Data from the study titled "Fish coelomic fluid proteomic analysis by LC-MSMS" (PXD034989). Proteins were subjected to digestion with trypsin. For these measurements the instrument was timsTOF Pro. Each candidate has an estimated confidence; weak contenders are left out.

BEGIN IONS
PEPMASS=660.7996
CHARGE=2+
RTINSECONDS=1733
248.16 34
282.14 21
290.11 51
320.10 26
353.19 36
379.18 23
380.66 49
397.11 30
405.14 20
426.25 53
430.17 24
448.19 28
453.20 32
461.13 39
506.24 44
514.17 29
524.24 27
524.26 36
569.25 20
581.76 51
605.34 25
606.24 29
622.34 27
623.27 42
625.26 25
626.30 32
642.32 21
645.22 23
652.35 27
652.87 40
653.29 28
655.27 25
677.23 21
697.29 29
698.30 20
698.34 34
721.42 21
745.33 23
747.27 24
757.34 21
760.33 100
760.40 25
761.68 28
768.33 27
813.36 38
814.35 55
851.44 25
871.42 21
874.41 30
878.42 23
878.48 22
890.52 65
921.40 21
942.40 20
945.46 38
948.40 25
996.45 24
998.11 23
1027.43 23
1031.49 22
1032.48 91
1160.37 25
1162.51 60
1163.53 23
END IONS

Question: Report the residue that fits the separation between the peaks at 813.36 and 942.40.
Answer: A difference of 129.04 is observed; it matches glutamate (E), residue mass 129.04.

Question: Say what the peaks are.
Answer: 248.16 y2, 623.27 y5, 760.33 y6, 380.66 y6^2, 1031.49 y9, 1162.51 y10, 581.76 y10^2, 290.11 b3, 448.19 b5, 698.34 b7, 813.36 b8, 942.40 b9, 606.24 y5-NH3, 430.17 b5-H2O

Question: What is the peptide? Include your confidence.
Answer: SAMSAIHDEMTK, secure, 99%

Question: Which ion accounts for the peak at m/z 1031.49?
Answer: That's y9 at m/z 1031.49, in other words the last 9 residues (SAIHDEMTK), charge 1+.

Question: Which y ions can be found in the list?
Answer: y2, y5, y6, y9 and y10.